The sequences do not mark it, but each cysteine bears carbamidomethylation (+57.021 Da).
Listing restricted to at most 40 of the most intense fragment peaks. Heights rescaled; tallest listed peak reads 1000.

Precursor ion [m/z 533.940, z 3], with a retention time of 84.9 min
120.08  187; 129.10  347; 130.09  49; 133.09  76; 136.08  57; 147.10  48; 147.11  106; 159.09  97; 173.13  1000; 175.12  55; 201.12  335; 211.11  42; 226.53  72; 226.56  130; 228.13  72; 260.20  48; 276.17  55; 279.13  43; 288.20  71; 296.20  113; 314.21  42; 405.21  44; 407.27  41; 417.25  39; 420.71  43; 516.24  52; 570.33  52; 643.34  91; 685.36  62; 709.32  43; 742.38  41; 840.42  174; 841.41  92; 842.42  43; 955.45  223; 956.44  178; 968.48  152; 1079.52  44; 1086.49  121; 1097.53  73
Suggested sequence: SILSLMDNT(-h2o)PEEIR (leaning) / SILSLMD(-h2o)NTPEEIR (doubtful)
The fragments leave the site open.
Ion assignments, taking the likeliest candidate:
ion	m/z
a2	173.13
y1	175.12
b2	201.12
y2	288.20
b3-H2O	296.20
b3	314.21
y3	417.25
y7 2+	420.71
y5	643.34
b7-H2O	742.38
y7	840.42
y8	955.45
y9	1086.49

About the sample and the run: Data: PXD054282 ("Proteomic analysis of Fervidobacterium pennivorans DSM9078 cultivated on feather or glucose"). The sample derives from Fervidobacterium pennivorans DSM 9078. Conditions of this sample: strain: DSM 9078; genome: CP003260. Digestion protease: trypsin. These spectra were measured on Orbitrap Exploris 480.